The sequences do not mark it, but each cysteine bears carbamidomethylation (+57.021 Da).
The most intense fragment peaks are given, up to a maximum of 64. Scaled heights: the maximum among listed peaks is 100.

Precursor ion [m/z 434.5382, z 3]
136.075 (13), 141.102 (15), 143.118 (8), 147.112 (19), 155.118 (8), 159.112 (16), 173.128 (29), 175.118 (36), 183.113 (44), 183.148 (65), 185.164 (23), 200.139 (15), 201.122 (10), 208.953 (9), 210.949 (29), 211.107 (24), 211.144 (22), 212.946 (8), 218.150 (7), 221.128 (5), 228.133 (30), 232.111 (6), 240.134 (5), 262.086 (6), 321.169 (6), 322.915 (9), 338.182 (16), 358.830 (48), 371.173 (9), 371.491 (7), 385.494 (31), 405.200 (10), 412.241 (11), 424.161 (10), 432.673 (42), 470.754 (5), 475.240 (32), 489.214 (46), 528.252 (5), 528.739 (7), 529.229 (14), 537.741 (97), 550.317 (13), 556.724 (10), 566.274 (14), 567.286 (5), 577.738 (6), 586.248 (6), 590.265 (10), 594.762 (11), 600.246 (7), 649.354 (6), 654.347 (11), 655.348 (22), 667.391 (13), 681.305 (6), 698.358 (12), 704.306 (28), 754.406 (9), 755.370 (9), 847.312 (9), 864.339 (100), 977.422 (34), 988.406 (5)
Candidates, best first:
1. INPLCNDHYR: 99%
Modified residues: only the fixed ones
Matched intensity: 61%
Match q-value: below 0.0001
Source protein: Lymphokine-activated killer T-cell-originated protein kinase (Pbk, G3HNI7)
Protein's organism: Cricetulus griseus
Assignments: 136.075 is Imm-Y, 175.118 is y1, 183.148 is PL-CO internal, 200.139 is a2, 211.107 is b2-NH3, 211.144 is PL internal, 228.133 is b2, 338.182 is y2, 358.830 is y8 3+, 371.173 is PLC internal, 424.161 is y6-NH3 2+, 432.673 is y6 2+, 475.240 is y3, 489.214 is y7 2+, 528.739 is y8-H2O 2+, 529.229 is y8-NH3 2+, 537.741 is y8 2+, 586.248 is y9-NH3 2+, 590.265 is y4, 594.762 is y9 2+, 600.246 is PLCND internal, 704.306 is y5, 847.312 is y6-NH3, 864.339 is y6, 977.422 is y7

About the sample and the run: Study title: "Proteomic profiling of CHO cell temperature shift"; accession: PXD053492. In terms of species, the sample is from Cricetulus griseus. The sample: strain: CHO-K1 (monoclonal antibody producing); material: cells; medium: SFM-II; treatment: temperature shift to 31 °C. Enzyme used for proteolysis: trypsin. MS/MS on Orbitrap Eclipse, fragmentation by HCD.